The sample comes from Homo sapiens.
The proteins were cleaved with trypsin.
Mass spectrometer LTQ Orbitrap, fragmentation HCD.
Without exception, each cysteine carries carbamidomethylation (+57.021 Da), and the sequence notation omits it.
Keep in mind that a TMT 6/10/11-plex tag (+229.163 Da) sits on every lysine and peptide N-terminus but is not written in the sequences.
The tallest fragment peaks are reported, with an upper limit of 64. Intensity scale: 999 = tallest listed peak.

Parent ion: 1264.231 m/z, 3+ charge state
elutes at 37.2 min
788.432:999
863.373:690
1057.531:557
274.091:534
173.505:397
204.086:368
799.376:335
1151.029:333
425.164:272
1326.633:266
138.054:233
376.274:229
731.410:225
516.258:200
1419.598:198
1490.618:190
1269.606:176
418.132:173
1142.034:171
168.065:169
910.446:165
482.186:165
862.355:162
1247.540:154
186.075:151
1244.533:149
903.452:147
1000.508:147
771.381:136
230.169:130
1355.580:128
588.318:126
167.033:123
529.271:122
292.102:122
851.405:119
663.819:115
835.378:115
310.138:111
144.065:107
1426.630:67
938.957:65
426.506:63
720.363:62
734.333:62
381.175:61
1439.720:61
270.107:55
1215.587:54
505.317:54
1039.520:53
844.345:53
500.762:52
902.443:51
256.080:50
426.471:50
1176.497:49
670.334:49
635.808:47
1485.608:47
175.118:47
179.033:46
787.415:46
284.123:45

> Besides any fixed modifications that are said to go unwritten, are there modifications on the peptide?
Yes. Mods: oxidation on M5.

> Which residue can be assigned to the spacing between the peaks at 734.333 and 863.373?
The match is glutamate (E): gap 129.040, residue mass 129.043.

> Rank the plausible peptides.
GGGDM(ox)AEPSEAGDAPPDDGPPGELGPDGPDGPEEK
Match probability: 99%

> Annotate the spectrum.
376.27 y1+, 505.32 y2+, 731.41 y4+, 788.43 y5+, 903.45 y6+, 1000.51 y7+, 500.76 y7++, 1057.53 y8+, 529.27 y8++, 1269.61 y10+, 1326.63 y11+, 663.82 y11++, 1439.72 y12+, 720.36 y12++, 910.45 y16++, 938.96 y17++, 1151.03 y21++, 516.26 b4+, 734.33 b6+, 863.37 b7+, 1176.50 b10+, 1247.54 b11+, 1419.60 b13+, 1490.62 b14+, 1039.52 y8-H2O+, 1142.03 y21-H2O++, 670.33 b6-CH4SO+, 799.38 b7-CH4SO+, 1355.58 b13-CH4SO+, 1426.63 b14-CH4SO+, 835.38 a7+, 270.11 int DGP, 284.12 int DAP, 310.14 int PPD, 381.18 int DAPP, 425.16 int PPDD, 482.19 int PPDDG, 230.17 tag ion